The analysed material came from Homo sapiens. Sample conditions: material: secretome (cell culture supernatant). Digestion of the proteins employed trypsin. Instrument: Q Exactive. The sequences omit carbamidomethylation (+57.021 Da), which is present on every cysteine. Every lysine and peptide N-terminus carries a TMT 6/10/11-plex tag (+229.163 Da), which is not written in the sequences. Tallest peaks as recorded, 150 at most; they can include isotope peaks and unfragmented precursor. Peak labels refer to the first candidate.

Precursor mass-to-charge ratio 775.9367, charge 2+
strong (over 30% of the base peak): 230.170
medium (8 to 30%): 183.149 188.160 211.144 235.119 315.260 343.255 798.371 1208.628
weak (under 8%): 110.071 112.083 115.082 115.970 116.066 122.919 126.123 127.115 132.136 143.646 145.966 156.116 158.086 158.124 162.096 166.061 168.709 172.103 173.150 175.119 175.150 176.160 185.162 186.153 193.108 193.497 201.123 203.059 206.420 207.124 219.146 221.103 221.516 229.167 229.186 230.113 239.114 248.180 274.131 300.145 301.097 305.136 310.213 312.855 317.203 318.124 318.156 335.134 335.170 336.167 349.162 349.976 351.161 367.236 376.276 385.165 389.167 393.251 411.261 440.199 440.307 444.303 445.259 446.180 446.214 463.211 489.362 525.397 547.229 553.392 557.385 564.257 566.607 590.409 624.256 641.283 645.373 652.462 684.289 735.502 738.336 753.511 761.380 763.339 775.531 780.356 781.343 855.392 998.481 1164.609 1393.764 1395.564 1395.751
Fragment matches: y1 +R = 175.12 | y3 +QC = 463.21 | y4 +T = 564.26 | y5++ +H = 351.16 | y6 +P = 798.37 | y8 +VT = 998.48 | y10 +PL = 1208.63 | b1 +L = 343.26 | b2 +P = 440.31 | b3 +L = 553.39 | b4 +V = 652.46 | b5 +T = 753.51 | y2-NH3 = 318.12 | y3-NH3 = 446.18 | y4-NH3 = 547.23 | y5-NH3 = 684.29 | y6-H2O = 780.36 | y6-NH3 = 781.34 | b5-H2O = 735.50 | a1 = 315.26 | a3 = 525.40 | int. PLV = 310.21 | int. TPH-H2O = 318.16 | int. TPH = 336.17 | int. PLVT = 411.26 | int. PHTQC = 624.26 | int. PLVTPH = 645.37 | immonium H = 110.07 | intact tag = 230.17 | tag reporter = 126.12
Possible peptides:
* LPLVTPHTQCR	0.99
Mods: only the fixed ones
Monoisotopic mass: 1549.8602 Da
Matched intensity: 58%
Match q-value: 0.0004
Source protein: 26S proteasome regulatory subunit 4 (PSMC1, P62191)
Position in protein: 49-59
Species: Homo sapiens
Neutral mass: 1549.859 Da
Order not fixed by the main ion series: Q9-C10